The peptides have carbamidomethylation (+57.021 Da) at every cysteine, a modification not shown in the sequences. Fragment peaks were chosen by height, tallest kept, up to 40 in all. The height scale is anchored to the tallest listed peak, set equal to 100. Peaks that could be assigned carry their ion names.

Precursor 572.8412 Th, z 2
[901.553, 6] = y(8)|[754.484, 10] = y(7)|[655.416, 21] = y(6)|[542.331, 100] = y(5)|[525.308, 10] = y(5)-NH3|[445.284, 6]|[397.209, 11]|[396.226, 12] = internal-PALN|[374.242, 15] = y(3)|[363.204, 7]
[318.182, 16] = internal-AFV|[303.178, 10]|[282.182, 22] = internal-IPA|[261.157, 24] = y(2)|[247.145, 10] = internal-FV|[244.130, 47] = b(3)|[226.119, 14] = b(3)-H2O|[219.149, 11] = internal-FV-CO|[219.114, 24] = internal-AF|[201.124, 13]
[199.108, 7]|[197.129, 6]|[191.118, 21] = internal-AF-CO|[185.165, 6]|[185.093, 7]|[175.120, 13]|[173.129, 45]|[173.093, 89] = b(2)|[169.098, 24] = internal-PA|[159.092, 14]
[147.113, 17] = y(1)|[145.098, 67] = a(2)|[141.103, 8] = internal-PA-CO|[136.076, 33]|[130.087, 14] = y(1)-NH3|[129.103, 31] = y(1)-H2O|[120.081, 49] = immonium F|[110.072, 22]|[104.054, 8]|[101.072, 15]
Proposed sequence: TAAFVIPALNK (0.99)
Modifications: none
Calculated monoisotopic mass: 1143.6652 Da
Precursor mass error: +2.3 ppm
Backbone bonds with an ion: 8 of 10
Protein's organism: Neurospora crassa
Observed mass: 1143.668 Da

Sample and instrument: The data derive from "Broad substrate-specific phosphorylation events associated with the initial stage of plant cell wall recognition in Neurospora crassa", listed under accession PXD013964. The biological source of the sample is Neurospora crassa. Sample details: strain: FGSC 2489; genotype: wild type; medium: Vogel's salts, pre-grown on 2% sucrose; treatment: cellobiose; dose: 0.5%; time: 2 minute. Protease for the digest: trypsin. Instrument for these spectra: Q Exactive.